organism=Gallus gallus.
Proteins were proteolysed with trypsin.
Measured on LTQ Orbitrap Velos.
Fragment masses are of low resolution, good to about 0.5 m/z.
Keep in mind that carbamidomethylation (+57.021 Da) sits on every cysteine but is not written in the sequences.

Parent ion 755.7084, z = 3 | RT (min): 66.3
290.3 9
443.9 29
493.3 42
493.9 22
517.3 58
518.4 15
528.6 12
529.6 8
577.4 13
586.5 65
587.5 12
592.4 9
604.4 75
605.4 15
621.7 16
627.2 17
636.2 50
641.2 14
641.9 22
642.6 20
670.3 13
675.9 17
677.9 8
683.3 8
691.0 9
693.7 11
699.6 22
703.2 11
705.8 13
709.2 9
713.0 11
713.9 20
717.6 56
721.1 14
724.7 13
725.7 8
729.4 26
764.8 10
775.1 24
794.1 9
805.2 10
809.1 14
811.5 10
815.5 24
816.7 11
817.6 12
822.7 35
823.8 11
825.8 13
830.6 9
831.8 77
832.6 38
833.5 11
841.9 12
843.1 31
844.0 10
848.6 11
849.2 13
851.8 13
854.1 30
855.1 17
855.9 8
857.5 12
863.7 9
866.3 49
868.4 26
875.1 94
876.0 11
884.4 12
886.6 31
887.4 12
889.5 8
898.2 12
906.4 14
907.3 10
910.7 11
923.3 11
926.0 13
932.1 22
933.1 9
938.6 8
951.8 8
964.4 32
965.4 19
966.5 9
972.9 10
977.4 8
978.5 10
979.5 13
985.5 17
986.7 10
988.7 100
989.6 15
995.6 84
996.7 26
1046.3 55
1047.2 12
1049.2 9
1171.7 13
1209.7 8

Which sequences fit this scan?
RGTGGVDTAAVADVYDISNLDR
Posterior probability: 99%

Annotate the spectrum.
290.3: y2
443.9: b10++
493.3: b11++
517.3: y4
518.4: y4 isotope
586.5: b13++
604.4: y5
605.4: y5 isotope
636.2: b14++
641.2: y11++
717.6: y6 or b15++
775.1: b16++
815.5: b9
816.7: b9 isotope
822.7: b17-H2O++
831.8: b17++
866.3: b18-H2O++
875.1: b18++
886.6: b10
887.4: b10 isotope
932.1: b19++
978.5: y8-NH3
985.5: b11
986.7: b11 isotope
988.7: b20++
995.6: y8
996.7: y8 isotope
1046.3: b21++
1171.7: b13
1209.7: y10